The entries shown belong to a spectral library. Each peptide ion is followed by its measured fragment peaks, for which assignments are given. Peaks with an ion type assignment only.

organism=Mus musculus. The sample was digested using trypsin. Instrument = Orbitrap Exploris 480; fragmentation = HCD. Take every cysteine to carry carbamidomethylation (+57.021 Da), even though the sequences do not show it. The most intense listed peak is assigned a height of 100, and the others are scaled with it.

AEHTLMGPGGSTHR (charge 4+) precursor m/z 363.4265
(110.071, 62) = H immonium
(112.087, 6) = R-NH3 immonium
(115.050, 12) = internal GG
(127.086, 43) = internal GP-CO
(155.081, 23) = internal GP
(173.093, 7) = a2
(175.119, 45) = y1
(212.103, 6) = internal GPG
(221.104, 6) = internal HT-H2O
(237.788, 25) = y7 3+
(239.114, 10) = internal HT
(279.145, 8) = y5 2+
(307.653, 20) = y6 2+
(312.178, 10) = y2
(338.141, 13) = b3
(356.180, 40) = y7 2+
(384.690, 14) = y8 2+
(413.228, 13) = y3
(421.184, 18) = b4-H2O
(439.193, 17) = b4
(500.256, 14) = y4
(534.267, 18) = b5-H2O
(552.276, 10) = b5
(557.280, 20) = y5
(596.287, 6) = y6-H2O
(614.300, 100) = y6
Confidence: 99%

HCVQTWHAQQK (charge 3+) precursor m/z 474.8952
(110.071, 100) = H immonium
(129.102, 62) = y1-H2O
(130.086, 16) = y1-NH3
(133.043, 4) = C(cam) immonium
(147.113, 19) = y1
(159.091, 17) = W immonium
(209.105, 5) = internal HA
(232.111, 8) = internal CV-CO
(257.161, 3) = y2-H2O
(258.145, 9) = y2-NH3
(260.107, 3) = internal CV
(298.096, 12) = b2
(306.165, 6) = y5 2+
(329.181, 3) = internal VQT
(379.156, 3) = b3-H2O
(386.206, 4) = y3-NH3
(397.164, 5) = b3
(403.232, 3) = y3
(510.725, 5) = b8 2+
(525.222, 7) = b4
(574.753, 5) = b9 2+
(608.261, 7) = b5-H2O
(611.329, 9) = y5
(626.275, 4) = b5
(784.355, 3) = a6
(812.357, 5) = b6
Confidence: 99%

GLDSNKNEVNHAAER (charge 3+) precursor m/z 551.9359
(110.071, 100) = H immonium
(143.118, 68) = a2
(171.112, 15) = b2
(175.119, 33) = y1
(375.197, 17) = y3
(446.237, 28) = y4
(470.239, 11) = b9-H2O 2+
(583.297, 16) = y5
(632.318, 21) = y11-H2O 2+
(697.339, 25) = y6
(1039.489, 11) = y9
Confidence: 99%

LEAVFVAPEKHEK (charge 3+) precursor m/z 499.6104
(110.071, 67) = H immonium
(120.081, 100) = F immonium
(129.102, 70) = y1-H2O
(130.086, 21) = y1-NH3
(143.118, 22) = internal AV-CO
(147.113, 30) = y1
(171.112, 17) = internal AV
(173.092, 7) = internal EA-CO
(201.087, 17) = internal EA
(215.139, 53) = a2
(219.149, 28) = internal VF-CO
(243.134, 31) = b2
(247.144, 23) = internal VF
(258.144, 7) = y2-H2O
(267.109, 9) = internal HE
(276.155, 6) = y2
(300.156, 9) = internal EAV
(314.171, 9) = b3
(318.182, 25) = internal AVF
(355.199, 11) = internal PEK
(384.206, 17) = y6 2+
(413.214, 26) = y3
(419.723, 10) = y7 2+
(541.309, 10) = y4
(542.793, 9) = y9 2+
(621.297, 16) = internal PEKHE
(670.350, 7) = y5
(767.404, 58) = y6
(838.440, 42) = y7
(937.510, 18) = y8
(1084.578, 15) = y9
Confidence: 99%